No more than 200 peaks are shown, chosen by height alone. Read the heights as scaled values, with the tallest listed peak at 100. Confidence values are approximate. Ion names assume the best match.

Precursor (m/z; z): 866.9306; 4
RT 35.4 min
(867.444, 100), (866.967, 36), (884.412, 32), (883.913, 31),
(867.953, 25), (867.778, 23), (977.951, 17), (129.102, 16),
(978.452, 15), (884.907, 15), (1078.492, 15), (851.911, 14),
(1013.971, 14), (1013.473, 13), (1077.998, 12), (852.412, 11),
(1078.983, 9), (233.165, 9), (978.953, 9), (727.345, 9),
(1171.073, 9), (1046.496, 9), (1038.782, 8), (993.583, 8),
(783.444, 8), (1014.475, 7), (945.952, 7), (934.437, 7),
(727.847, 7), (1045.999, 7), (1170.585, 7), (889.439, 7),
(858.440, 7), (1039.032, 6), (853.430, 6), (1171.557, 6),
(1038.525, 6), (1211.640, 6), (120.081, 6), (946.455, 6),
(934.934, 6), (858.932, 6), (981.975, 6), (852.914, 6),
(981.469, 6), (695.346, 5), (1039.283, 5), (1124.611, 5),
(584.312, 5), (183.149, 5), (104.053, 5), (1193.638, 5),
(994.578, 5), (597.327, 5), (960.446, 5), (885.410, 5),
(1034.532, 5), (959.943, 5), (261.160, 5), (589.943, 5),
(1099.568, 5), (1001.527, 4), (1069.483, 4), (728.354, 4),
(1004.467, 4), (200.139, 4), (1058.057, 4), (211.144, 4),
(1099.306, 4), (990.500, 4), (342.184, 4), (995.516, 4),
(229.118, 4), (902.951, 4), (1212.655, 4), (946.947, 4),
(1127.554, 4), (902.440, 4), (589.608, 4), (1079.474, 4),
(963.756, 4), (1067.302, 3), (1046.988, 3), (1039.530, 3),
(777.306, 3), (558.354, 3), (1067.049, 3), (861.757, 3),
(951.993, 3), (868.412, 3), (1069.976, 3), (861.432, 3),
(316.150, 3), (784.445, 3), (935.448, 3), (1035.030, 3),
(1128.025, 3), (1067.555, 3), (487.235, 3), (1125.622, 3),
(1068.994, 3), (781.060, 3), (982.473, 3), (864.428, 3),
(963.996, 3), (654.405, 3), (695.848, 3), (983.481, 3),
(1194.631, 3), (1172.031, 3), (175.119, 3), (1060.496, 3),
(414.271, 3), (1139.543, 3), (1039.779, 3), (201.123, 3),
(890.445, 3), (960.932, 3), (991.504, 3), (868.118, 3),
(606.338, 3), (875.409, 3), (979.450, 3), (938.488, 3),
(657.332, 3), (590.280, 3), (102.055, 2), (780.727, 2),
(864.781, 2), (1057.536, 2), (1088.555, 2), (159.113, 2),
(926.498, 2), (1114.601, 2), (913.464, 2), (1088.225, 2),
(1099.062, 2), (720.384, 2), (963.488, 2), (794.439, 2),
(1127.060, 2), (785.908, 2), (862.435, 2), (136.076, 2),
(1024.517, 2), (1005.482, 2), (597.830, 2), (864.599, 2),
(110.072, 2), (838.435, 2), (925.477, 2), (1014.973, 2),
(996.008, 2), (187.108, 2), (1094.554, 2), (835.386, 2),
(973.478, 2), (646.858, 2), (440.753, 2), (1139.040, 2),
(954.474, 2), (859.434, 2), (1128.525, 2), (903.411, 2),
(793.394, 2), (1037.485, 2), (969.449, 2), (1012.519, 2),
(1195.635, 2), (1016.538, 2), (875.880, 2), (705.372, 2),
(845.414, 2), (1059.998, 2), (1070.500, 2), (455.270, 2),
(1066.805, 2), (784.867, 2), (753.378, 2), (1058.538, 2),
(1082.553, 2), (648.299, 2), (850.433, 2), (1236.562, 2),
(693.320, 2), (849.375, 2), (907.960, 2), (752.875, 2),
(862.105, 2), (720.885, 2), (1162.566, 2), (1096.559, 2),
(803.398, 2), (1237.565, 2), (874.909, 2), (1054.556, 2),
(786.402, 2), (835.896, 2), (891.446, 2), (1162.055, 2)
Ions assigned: y1 at 175.119 | y4 at 558.354 | y8 at 990.500 | y12++ at 727.345 | y13++ at 784.867 | y14++ at 835.386 | y15++ at 883.913 | y15+++ at 589.608 | y16++ at 934.437 | y17++ at 977.951 | y18++ at 1013.473 | y19++ at 1077.998 | y22++ at 1236.562 | b2 at 200.139 | b6 at 654.405 | b7 at 783.444 | b8++ at 440.753 | b9 at 993.583 | b10 at 1124.611 | b11 at 1211.640 | b11++ at 606.338 | b13++ at 720.384 | y8-NH3 at 973.478 | y12-CH4SO++ at 695.346 | y15-CH4SO++ at 851.911 | y15-H2O++ at 874.909 | y15-NH3++ at 875.409 | y16-CH4SO++ at 902.440 | y17-CH4SO++ at 945.952 | y17-NH3++ at 969.449 | y18-CH4SO++ at 981.469 | y18-H2O++ at 1004.467 | y19-CH4SO++ at 1045.999 | y19-H2O++ at 1068.994 | y19-NH3++ at 1069.483 | y21-H2O++ at 1162.055 | b11-H2O at 1193.638 | b11-H2O++ at 597.327 | b12-H2O++ at 646.858 | b22-H2O++ at 1171.557 | int. SV-CO at 159.113 | int. PI-CO at 183.149 | int. SV at 187.108 | int. VE-CO at 201.123 | int. PI at 211.144 | int. VE at 229.118 | int. SVE at 316.150 | int. PIM at 342.184 | int. PIML at 455.270 | int. PIMLE at 584.312 | int. PIMSVE at 657.332 | E immonium at 102.055 | M immonium at 104.053 | Y immonium at 136.076 | y15+++ isotope at 589.943 | y15+++ 2nd isotope at 590.280 | b11-H2O++ isotope at 597.830 | y12-CH4SO++ isotope at 695.848 | b13++ isotope at 720.885 | y12++ isotope at 727.847 | y12++ 2nd isotope at 728.354 | b7 isotope at 784.445 | y15-CH4SO++ isotope at 852.412 | y15-CH4SO++ 2nd isotope at 852.914 | y15++ isotope at 884.412 | y15++ 2nd isotope at 884.907 | y15++ 3rd isotope at 885.410 | y16++ isotope at 934.934 | y17-CH4SO++ isotope at 946.455 | y17++ isotope at 978.452 | y17++ 2nd isotope at 978.953 | y17++ 3rd isotope at 979.450 | y18-CH4SO++ isotope at 981.975 | y18-CH4SO++ 2nd isotope at 982.473 | y8 isotope at 991.504 | b9 isotope at 994.578 | y18++ isotope at 1013.971 | y18++ 2nd isotope at 1014.475 | y18++ 3rd isotope at 1014.973 | y19-CH4SO++ isotope at 1046.496 | y19-NH3++ isotope at 1069.976 | y19++ isotope at 1078.492 | b10 isotope at 1125.622 | y21-H2O++ isotope at 1162.566
Sequences that fit:
1. AKPIMLEPIMSVEASTPTDYQGDIM[Oxidation]GDLNRR - 99%
Modified residues: oxidation on M25
Chemical formula: C147H242N40O50S3
Monoisotopic mass: 3463.6786 Da
Residues the ladder does not order: A1-K2, P3-L6, Y20-D23, I24-D27, L28-R30

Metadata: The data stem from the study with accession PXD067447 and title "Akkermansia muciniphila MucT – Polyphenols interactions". In terms of species, the sample is from Akkermansia muciniphila ATCC BAA-835. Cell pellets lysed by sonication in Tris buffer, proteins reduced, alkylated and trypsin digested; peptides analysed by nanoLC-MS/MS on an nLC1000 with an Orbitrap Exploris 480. Enzyme used for proteolysis: trypsin. MS instrument: Orbitrap Exploris 480 | fragmentation: HCD.